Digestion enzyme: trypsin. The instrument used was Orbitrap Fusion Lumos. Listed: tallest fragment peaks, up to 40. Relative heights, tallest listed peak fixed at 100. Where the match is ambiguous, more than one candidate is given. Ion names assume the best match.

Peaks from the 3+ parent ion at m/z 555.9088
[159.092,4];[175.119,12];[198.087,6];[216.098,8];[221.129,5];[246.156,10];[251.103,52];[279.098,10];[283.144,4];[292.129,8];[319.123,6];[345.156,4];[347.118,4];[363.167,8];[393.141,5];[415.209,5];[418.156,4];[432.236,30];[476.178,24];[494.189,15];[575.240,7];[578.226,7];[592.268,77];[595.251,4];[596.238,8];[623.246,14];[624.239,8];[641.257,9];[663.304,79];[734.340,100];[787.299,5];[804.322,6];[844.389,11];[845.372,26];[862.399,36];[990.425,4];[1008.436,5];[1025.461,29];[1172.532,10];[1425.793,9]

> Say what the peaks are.
159.092: immonium W
175.119: y(1)
198.087: int NT-H2O
216.098: int NT
246.156: y(2)
251.103: a(2)
279.098: b(2)
292.129: int YQ
319.123: int C(cam)W-CO
345.156: int NTF-H2O
347.118: int C(cam)W
363.167: int NTF
393.141: b(3)
415.209: y(3)-NH3
418.156: int AC(cam)W
432.236: y(3)
476.178: b(4)-H2O
494.189: b(4)
575.240: y(4)-NH3
592.268: y(4)
623.246: b(5)-H2O
641.257: b(5)
663.304: y(5)
734.340: y(6)
787.299: b(6)-NH3
804.322: b(6)
845.372: y(7)-NH3
862.399: y(7)
1008.436: y(8)-NH3
1025.461: y(8)
1172.532: y(9)

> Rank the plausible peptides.
DYNTFYQAAC(cam)WAR, probability 0.99

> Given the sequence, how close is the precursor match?
m/z (calc) = 555.9087; error = +0.2 ppm.